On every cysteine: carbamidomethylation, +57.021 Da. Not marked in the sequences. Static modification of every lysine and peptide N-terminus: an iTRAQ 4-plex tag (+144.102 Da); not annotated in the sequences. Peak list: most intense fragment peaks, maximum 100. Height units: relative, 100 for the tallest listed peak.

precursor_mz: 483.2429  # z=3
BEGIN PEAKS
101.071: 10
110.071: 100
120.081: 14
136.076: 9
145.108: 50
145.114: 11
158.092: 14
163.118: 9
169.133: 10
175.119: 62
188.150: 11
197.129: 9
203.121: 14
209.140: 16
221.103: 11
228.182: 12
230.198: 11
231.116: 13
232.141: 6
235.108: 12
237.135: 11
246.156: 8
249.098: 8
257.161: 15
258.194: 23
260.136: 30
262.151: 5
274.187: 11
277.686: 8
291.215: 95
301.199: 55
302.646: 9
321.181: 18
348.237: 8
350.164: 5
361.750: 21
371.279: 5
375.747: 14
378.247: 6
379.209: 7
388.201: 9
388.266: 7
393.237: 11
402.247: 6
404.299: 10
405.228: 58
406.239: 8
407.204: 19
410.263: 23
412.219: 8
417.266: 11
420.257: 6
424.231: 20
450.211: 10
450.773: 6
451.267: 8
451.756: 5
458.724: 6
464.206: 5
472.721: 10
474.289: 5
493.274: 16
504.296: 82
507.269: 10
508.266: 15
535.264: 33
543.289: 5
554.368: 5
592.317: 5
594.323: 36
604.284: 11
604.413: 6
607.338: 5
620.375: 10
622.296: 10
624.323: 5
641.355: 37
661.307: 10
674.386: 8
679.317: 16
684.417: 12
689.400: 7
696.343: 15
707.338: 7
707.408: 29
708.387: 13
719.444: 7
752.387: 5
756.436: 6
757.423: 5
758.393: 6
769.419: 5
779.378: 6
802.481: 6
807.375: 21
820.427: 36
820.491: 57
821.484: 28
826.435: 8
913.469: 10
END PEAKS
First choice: DFQSGQHVMVR
How sure: probable
Other candidates: none found
Chemical formula: C59[13C]3H98N19[15N]O18S
Calculated monoisotopic mass: 1446.7160 Da
Mass error: -6.3 ppm
Intensity explained: 47%
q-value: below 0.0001
Source protein: Vesicle-fusing ATPase (Nsf, P46460)
Taxon: Mus musculus
Observed mass: 1446.707 Da
Peak identities:
| m/z | ion |
|---|---|
| 175.119 | y1 |
| 274.187 | y2 |
| 405.228 | y3 |
| 504.296 | y4 |
| 641.355 | y5 |
| 321.181 | y5^2 |
| 769.419 | y6 |
| 826.435 | y7 |
| 913.469 | y8 |
| 260.136 | b1 |
| 407.204 | b2 |
| 535.264 | b3 |
| 622.296 | b4 |
| 679.317 | b5 |
| 807.375 | b6 |
| 472.721 | b7^2 |
| 158.092 | y1-NH3 |
| 257.161 | y2-NH3 |
| 388.201 | y3-NH3 |
| 624.323 | y5-NH3 |
| 752.387 | y6-NH3 |
| 604.284 | b4-H2O |
| 661.307 | b5-H2O |
| 464.206 | b7-NH3^2 |
| 232.141 | a1 |
| 379.209 | a2 |
| 507.269 | a3 |
| 779.378 | a6 |
| 203.121 | internal-VM-CO |
| 209.140 | internal-HV-CO |
| 231.116 | internal-VM |
| 237.135 | internal-HV |
| 101.071 | Imm-Q |
| 110.071 | Imm-H |
| 120.081 | Imm-F |
| 145.108 | cleaved tag |

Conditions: The sample under study is from Mus musculus. Conditions of this sample: material: sperm; itraq mix: Cmtm4 knockout and wild type. Protease for the digest: trypsin. Instrument for these spectra: Q Exactive.